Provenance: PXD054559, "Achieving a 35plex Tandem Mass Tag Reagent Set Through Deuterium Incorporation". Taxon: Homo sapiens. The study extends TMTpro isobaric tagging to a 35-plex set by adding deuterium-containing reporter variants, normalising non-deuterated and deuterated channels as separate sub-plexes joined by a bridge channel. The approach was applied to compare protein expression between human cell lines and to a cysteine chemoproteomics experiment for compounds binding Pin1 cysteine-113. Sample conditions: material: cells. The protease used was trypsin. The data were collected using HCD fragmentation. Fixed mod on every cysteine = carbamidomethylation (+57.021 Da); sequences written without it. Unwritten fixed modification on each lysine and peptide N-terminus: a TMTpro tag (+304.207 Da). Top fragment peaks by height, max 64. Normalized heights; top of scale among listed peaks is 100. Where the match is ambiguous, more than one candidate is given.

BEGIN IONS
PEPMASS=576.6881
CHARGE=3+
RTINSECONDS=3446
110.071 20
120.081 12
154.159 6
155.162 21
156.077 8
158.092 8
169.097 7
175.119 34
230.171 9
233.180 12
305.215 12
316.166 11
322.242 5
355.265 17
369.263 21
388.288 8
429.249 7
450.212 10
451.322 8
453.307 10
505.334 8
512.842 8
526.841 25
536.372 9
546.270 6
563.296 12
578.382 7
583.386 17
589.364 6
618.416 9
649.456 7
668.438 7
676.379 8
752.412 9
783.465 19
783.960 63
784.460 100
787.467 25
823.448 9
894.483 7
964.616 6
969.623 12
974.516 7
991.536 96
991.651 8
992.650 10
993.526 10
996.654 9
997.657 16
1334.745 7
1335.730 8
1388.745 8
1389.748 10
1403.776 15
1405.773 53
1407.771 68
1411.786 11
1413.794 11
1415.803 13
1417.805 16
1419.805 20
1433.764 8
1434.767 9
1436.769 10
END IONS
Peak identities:
175.119: y1 +R
450.212: y4 +GSM
563.296: y5 +L
676.379: y6 +I
823.448: y7 +F
894.483: y8 +A
991.536: y9 +P
369.263: b1²⁺ +K
453.307: b3²⁺ +PA
526.841: b4²⁺ +F
583.386: b5²⁺ +I
668.438: b7²⁺ +LG
158.092: y1-NH3
546.270: y5-NH3
974.516: y9-NH3
316.166: internal PAF
429.249: internal PAFI
120.081: immonium F
305.215: cleaved tag
Proposed peptides:
- KPAFILGSMR | confident
Molecular formula: C67[13C]14H136N16[15N]4O18S
Theoretical neutral mass: 1727.0413 Da
Bonds covered: 8 of 9
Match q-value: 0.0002
Observed mass: 1727.042 Da
Order taken from the database: S8-M9